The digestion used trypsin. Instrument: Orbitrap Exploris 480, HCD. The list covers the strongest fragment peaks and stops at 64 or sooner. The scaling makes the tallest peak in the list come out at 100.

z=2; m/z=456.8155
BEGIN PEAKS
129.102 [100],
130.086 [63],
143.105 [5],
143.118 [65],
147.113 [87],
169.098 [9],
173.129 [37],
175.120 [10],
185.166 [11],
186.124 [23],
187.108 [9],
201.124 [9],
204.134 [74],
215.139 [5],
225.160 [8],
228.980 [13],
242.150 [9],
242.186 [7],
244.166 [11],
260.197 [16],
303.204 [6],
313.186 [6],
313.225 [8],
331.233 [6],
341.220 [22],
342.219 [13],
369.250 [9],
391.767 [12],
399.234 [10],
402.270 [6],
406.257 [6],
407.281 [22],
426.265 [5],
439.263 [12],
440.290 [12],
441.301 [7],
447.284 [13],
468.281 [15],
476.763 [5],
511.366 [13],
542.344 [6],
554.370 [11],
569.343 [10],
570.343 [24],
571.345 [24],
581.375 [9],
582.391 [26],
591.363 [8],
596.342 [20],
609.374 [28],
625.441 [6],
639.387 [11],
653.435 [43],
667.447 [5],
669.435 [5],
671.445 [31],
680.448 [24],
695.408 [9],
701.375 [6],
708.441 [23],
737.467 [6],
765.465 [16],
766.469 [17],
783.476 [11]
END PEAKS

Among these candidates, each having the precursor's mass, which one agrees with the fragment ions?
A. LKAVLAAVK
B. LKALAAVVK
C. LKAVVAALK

C fits best.

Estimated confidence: firm, 98%
Fragment ions:
- 147.113: y1+
- 260.197: y2+
- 331.233: y3+
- 402.270: y4+
- 671.445: y7+
- 242.186: b2+
- 313.225: b3+
- 511.366: b5+
- 582.391: b6+
- 653.435: b7+
- 129.102: y1-H2O+
- 130.086: y1-NH3+
- 391.767: y8-NH3++
- 225.160: b2-NH3+
- 625.441: a7+
- 242.150: internal VAA
- 341.220: internal AVVA
Likely interfering peptide: ELRPLVGK/2 at m/z 456.29, with y2+ 204.134, y3+ 303.204, b3+ 399.234, b5+ 609.374, b6+ 708.441, b7+ 765.465